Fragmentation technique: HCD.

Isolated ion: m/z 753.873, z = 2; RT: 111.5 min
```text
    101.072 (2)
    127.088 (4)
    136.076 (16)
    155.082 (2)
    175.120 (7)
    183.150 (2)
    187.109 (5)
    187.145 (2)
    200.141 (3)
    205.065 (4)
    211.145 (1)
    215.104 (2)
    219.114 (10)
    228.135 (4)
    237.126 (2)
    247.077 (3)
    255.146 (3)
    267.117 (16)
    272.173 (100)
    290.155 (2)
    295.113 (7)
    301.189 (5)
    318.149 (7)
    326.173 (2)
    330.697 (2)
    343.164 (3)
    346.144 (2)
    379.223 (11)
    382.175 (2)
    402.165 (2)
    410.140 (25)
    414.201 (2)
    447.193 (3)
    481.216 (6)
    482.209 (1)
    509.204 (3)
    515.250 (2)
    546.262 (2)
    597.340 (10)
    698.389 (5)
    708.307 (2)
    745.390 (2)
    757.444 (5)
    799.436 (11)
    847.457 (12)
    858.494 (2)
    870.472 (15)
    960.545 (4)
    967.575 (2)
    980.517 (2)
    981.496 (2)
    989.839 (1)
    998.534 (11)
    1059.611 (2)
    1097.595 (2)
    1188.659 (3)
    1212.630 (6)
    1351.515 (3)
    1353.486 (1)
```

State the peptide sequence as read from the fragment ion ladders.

The neutral mass calculated from the precursor m/z 753.873 and charge 2+ is 1505.731 Da.

For the y series, read from the C-terminus and start from water plus a proton (19.018):
y1 175.120: +156.102 = R
y2 272.173: +97.053 = P
y 597.340: +325.167 = residues left unassigned
y 698.389: +101.049 = T
y 799.436: +101.047 = T
y 870.472: +71.036 = A
y 998.534: +128.062 = Q
y 1097.595: +99.061 = V
y 1212.630: +115.035 = D
The whole peptide (MH+) lies 294.11 above the last y ion, matching a gap that may be F + M(+15.99), or M + Y (this step gives no order)

b-ion series, N-terminus onward, starting at 1.007 (a proton):
b2 295.113: +294.106 = a gap that may be F + M(+15.99), or M + Y (this step gives no order)
b3 410.140: +115.027 = D
b 708.307: +298.167 = residues left unassigned

Reading, N- to C-terminus: <294.106>DVQATT<325.167>PR (unresolved stretches are given as masses).

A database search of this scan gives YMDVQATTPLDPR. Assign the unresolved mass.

294.106 Da is YM, whose residues add up to 294.104.
325.167 Da is PLD, whose residues add up to 325.164.
The whole peptide comes to 1505.718 Da, against 1505.731 measured.

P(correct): 0.99
Fragment assignments: 101.072 is Imm-Q, 136.076 is Imm-Y, 175.120 is y1, 183.150 is int. PL-CO, 187.109 is int. DV-CO, 200.141 is int. VQ-CO, 211.145 is int. PL, 215.104 is int. DV, 228.135 is int. VQ, 247.077 is int. MD, 255.146 is y2-NH3, 267.117 is a2, 272.173 is y2, 295.113 is b2, 326.173 is int. PLD, 343.164 is int. DVQ, 346.144 is int. MDV, 410.140 is b3, 414.201 is int. DVQA, 597.340 is y5, 698.389 is y6, 708.307 is b6, 799.436 is y7, 870.472 is y8, 980.517 is y9-H2O, 998.534 is y9, 1097.595 is y10, 1212.630 is y11